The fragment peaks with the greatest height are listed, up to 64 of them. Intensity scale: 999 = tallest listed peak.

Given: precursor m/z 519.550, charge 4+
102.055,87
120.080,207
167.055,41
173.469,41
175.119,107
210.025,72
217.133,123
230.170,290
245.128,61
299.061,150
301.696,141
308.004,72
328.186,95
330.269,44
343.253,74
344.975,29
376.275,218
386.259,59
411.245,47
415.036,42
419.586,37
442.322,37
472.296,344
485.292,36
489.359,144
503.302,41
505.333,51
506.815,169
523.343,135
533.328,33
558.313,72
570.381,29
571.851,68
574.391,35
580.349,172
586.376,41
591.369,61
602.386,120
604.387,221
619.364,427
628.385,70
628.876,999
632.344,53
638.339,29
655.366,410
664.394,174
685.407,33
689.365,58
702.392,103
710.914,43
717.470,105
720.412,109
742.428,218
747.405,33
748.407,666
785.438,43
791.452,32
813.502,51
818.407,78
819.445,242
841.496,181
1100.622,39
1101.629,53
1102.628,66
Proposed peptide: [+229.1629]-LEFEAPFK[+229.1629]PFVHR
P(correct): 0.99
Mods: a TMT 6/10/11-plex tag on the N-terminus and a TMT 6/10/11-plex tag on K8; Elemental formula: C95[13C]8H153N21[15N]2O22; Share of listed intensity explained: 64%; Organism: Chaetomium thermophilum; Neutral mass: 2074.171 Da; Order not fixed by the main ion series: V11-H12
What each peak is: 175.119 y1, 411.245 y3, 558.313 y4, 655.366 y5, 328.186 y5(2+), 506.815 y6(2+), 580.349 y7(2+), 628.876 y8(2+), 419.586 y8(3+), 664.394 y9(2+), 343.253 b1, 472.296 b2, 619.364 b3, 748.407 b4, 819.445 b5, 710.914 b8(2+), 638.339 y5-NH3, 591.369 a3, 720.412 a4, 791.452 a5, 217.133 int PF-CO, 245.128 int PF, 505.333 int FK[+229.1629], 602.386 int PFK[+229.1629], 102.055 imm(E), 120.080 imm(F), 230.170 whole tag

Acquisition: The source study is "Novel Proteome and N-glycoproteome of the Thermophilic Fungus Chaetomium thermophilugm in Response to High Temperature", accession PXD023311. Sampled organism(s): Thermochaetoides thermophila. Conditions of this sample: strain: CGMCC 3.17990; material: mycelium; medium: CCM medium; time: 3 days growth; temperature: 30, 50 and 55 °C mixed in one TMT set; fraction: 3. The digesting enzyme was trypsin. Fragmentation was carried out by HCD, with Q Exactive Plus as the instrument.